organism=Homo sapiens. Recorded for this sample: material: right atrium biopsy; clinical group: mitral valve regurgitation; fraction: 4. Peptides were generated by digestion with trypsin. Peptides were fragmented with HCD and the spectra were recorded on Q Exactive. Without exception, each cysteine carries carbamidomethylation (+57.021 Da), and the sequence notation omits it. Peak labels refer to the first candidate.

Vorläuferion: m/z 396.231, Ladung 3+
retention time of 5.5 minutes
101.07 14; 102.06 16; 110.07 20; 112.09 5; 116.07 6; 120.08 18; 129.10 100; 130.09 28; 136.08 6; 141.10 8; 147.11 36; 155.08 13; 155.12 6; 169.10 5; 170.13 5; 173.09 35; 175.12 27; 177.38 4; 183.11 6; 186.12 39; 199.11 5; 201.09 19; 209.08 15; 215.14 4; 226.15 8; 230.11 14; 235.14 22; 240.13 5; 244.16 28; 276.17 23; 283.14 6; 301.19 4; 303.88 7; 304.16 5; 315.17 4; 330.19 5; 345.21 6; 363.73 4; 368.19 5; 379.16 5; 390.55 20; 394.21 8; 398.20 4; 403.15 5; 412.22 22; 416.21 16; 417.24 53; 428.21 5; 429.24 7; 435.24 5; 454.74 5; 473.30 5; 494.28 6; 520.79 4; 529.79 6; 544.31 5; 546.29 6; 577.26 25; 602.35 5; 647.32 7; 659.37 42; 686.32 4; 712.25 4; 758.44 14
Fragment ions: 147.11 = y(1) +K | 244.16 = y(2) +P | 345.21 = y(3) +T | 473.30 = y(4) +K | 602.35 = y(5) +E | 659.37 = y(6) +G | 330.19 = y(6) 2+ | 758.44 = y(7) +V | 494.28 = y(9) 2+ +TQ | 529.79 = y(10) 2+ +A | 301.19 = b(3) +KAT | 429.24 = b(4) +Q | 520.79 = b(10) 2+ | 129.10 = y(1)-H2O | 130.09 = y(1)-NH3 | 226.15 = y(2)-H2O | 435.24 = y(8)-NH3 2+ | 183.11 = b(2)-NH3 | 412.22 = b(4)-NH3 | 390.55 = parent-NH3 3+ | 315.17 = internal GEK | 416.21 = internal GEKT | 101.07 = Q immonium | 102.06 = E immonium
Best match: KATQVGEKTPK
Assignment confidence: 0.99
Molecular formula: C51H91N15O17; Calculated mass: 1185.6717 Da; Intensity explained: 47%; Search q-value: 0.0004; Organism: Homo sapiens; Neutral mass: 1185.671 Da